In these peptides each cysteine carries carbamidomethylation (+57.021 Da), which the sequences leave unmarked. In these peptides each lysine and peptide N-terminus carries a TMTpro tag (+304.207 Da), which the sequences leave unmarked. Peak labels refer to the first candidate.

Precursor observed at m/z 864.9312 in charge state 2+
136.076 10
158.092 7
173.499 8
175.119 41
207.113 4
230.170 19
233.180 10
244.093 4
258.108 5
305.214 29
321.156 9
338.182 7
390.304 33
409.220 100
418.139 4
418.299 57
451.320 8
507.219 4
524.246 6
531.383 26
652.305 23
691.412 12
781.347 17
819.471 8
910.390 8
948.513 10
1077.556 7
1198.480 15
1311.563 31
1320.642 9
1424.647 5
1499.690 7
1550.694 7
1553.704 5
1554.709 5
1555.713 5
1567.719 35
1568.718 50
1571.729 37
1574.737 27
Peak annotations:
y1 +R 175.119
y2 +Y 338.182
y3 +A 409.220
y4 +D 524.246
y5 +Q 652.305
y6 +E 781.347
y7 +E 910.390
y9 +CQ 1198.480
y10 +L 1311.563
b1 +I 418.299
b2 +L 531.383
b3 +C 691.412
b4 +Q 819.471
b5 +E 948.513
b6 +E 1077.556
b8 +QD 1320.642
y1-NH3 158.092
y2-NH3 321.156
y4-NH3 507.219
a1 390.304
int. QD 244.093
int. QE 258.108
int. CQE 418.139
immonium Y 136.076
tag ion 305.214
Proposed peptide: ILCQEEQDAYR
Match confidence: 0.99
Other contenders: none found
Mods: only the fixed ones; Elemental formula: C67[13C]7H118N18[15N]2O25S; Explained intensity: 68%; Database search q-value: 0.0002; Stretches of unproven order: none

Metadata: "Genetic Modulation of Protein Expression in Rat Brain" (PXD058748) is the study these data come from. Organism: Rattus norvegicus. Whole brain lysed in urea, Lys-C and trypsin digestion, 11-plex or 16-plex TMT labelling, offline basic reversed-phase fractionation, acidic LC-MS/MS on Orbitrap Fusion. The sample: material: whole brain. For digestion, trypsin was used. Instrument: Orbitrap Fusion, HCD.